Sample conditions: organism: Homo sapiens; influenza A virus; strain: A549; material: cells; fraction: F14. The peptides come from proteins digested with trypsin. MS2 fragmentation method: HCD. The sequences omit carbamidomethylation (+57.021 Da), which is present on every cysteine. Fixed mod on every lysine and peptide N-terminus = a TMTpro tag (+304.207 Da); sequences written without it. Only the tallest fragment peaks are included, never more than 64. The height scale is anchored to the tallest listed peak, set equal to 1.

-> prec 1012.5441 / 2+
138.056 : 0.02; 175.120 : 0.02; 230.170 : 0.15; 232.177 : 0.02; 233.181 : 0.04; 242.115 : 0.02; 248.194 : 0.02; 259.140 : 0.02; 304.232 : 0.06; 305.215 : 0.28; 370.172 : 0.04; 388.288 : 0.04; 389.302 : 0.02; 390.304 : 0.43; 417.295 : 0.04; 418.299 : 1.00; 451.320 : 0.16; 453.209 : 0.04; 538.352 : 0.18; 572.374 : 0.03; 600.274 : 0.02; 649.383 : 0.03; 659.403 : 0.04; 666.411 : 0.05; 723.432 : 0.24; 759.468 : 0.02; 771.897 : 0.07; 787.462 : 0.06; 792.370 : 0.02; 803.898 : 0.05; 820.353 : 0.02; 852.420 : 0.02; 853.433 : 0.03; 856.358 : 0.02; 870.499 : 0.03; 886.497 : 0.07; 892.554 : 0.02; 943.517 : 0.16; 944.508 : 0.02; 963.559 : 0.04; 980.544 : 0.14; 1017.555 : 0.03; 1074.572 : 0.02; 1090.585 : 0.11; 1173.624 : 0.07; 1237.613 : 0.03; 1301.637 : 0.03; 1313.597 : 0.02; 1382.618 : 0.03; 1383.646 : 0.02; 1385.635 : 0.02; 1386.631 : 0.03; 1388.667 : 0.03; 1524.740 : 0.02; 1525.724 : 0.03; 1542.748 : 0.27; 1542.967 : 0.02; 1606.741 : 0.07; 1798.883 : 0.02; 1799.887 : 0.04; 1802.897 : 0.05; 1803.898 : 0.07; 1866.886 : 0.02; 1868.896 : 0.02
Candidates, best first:
1) LPGSQM(ox)FGYGQSK [0.99]
Chemical formula: C78[13C]14H144N18[15N]4O26S; Theoretical neutral mass: 2023.0694 Da; Mass error: +2.1 ppm; Intensity explained: 67%; Cleavages seen: 11 of 12; Protein match: RNA-binding protein 6 (RBM6, P78332); Position in protein: 413-425; Residues the ladder does not order: P2-G3
Assignments: 418.299 -> b1, 390.304 -> a1, 305.215 -> tag ion, 723.432 -> y4, 538.352 -> y2, 451.320 -> y1, 943.517 -> y6, 980.544 -> precursor-64^2, 1090.585 -> y7, 886.497 -> y5, 1173.624 -> y8-64, 771.897 -> y12-64^2, 787.462 -> b5, 803.898 -> y12^2, 666.411 -> y3, 659.403 -> b4, 370.172 -> int. PGSQ, 572.374 -> b3, 1237.613 -> y8, 870.499 -> b6-64, 649.383 -> y3-17, 759.468 -> a5, 242.115 -> int. PGS